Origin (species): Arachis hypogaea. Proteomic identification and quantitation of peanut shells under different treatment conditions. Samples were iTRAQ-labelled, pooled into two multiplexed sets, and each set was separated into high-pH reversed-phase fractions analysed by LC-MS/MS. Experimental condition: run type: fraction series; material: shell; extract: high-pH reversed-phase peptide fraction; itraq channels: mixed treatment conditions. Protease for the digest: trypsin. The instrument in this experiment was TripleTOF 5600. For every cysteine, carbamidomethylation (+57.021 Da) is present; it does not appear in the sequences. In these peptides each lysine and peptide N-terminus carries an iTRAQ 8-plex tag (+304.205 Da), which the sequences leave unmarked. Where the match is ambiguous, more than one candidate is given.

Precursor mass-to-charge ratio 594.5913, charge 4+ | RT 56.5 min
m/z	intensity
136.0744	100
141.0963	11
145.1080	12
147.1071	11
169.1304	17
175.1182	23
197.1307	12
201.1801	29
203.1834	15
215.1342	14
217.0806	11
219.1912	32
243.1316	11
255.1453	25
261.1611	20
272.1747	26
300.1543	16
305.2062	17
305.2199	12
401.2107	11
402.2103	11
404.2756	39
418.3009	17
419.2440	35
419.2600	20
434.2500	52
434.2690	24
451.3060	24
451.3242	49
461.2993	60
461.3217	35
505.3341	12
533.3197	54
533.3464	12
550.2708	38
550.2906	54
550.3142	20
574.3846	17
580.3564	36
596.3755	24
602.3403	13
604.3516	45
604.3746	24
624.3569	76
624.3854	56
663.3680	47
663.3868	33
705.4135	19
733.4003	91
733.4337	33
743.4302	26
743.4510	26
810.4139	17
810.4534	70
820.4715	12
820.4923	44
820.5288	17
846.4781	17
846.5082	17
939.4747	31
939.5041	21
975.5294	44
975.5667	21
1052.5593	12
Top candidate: VGYPVITDALDALYEK, probability 90%
Modified residues: only the fixed ones
Molecular formula: C96[13C]14H175N23[15N]2O32
Calculated monoisotopic mass: 2374.3245 Da
Precursor error: +4.9 ppm
Share of listed intensity explained: 25%
Backbone bonds with an ion: 7 of 15
From protein: Dihydrolipoamide acetyltransferase component of pyruvate dehydrogenase complex (DS421_19g671500, A0A6B9VDK1)
Residues: 281-296
Measured neutral mass: 2374.336 Da
Residues the ladder does not order: P4-V5, I6-L13
Peak labels:
136.0744	100	immonium Y
141.0963	11	?
145.1080	12	?
147.1071	11	?
169.1304	17	?
175.1182	23	?
197.1307	12	?
201.1801	29	?
203.1834	15	?
215.1342	14	?
217.0806	11	?
219.1912	32	?
243.1316	11	?
255.1453	25	?
261.1611	20	?
272.1747	26	?
300.1543	16	int. DAL
305.2062	17	?
305.2199	12	?
401.2107	11	?
402.2103	11	?
404.2756	39	b1
418.3009	17	?
419.2440	35	?
419.2600	20	?
434.2500	52	?
434.2690	24	?
451.3060	24	?
451.3242	49	y1
461.2993	60	b2
461.3217	35	?
505.3341	12	?
533.3197	54	?
533.3464	12	?
550.2708	38	?
550.2906	54	?
550.3142	20	?
574.3846	17	?
580.3564	36	y2
596.3755	24	a3
602.3403	13	?
604.3516	45	?
604.3746	24	?
624.3569	76	b3
624.3854	56	?
663.3680	47	?
663.3868	33	?
705.4135	19	?
733.4003	91	?
733.4337	33	?
743.4302	26	y3
743.4510	26	?
810.4139	17	?
810.4534	70	?
820.4715	12	?
820.4923	44	b5
820.5288	17	?
846.4781	17	?
846.5082	17	?
939.4747	31	?
939.5041	21	?
975.5294	44	?
975.5667	21	?
1052.5593	12	?